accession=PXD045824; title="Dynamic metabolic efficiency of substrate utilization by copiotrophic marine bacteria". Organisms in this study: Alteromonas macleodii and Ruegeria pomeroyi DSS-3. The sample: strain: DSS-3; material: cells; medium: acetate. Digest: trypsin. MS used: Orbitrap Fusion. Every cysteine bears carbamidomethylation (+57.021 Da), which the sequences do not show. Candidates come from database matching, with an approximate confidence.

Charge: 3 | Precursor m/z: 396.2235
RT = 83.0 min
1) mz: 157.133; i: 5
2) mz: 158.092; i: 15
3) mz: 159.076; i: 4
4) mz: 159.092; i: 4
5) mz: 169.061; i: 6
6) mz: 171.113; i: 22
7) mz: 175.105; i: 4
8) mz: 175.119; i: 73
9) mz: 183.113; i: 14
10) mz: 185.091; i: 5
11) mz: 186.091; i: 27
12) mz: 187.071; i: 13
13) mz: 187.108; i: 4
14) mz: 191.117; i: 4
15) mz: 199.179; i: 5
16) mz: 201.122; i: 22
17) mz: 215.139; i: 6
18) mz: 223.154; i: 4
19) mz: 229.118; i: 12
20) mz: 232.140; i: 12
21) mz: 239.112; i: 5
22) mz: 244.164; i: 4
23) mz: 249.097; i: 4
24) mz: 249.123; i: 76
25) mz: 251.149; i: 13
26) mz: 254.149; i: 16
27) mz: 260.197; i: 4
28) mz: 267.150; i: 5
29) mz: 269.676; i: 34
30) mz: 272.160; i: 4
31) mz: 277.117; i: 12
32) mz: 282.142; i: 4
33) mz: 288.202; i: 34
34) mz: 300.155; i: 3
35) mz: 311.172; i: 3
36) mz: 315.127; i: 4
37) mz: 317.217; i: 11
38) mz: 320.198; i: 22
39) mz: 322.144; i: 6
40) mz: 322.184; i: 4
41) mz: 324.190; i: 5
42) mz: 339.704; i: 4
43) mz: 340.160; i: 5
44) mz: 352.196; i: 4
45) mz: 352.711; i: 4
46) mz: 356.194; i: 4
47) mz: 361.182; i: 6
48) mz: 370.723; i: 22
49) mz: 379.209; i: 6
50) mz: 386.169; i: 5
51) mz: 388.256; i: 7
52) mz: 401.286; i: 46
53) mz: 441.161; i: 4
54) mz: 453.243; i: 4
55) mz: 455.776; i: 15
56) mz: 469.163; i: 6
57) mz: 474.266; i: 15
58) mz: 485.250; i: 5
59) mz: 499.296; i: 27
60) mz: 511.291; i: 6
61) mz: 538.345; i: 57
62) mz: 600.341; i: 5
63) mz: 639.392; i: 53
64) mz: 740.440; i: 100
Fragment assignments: 740.44: y6 | 249.12: a2 | 175.12: y1 | 538.35: y4 | 639.39: y5 | 401.29: y3 | 269.68: y4 2+ | 288.20: y2 | 320.20: y5 2+ | 370.72: y6 2+ | 171.11: internal GI | 254.15: internal GIT-H2O | 158.09: y1-NH3 | 455.78: y8 2+ | 187.07: internal EG | 251.15: internal HL | 277.12: b2 | 169.06: internal EG-H2O | 511.29: y9-H2O 2+ | 215.14: internal IT | 340.16: internal TTH | 239.11: internal TH | 453.24: internal ITTH | 223.15: internal HL-CO | 272.16: internal GIT | 159.08: internal EG-CO | 352.20: internal THL | 282.14: internal EGI-H2O | 300.16: internal EGI
Possible identities:
- FEGITTHLLR (0.99)
Intensity explained: 72% | Protein: Uncharacterized protein (SPO3324, Q5LN88) | Order taken from the database: F1-E2, G3-I4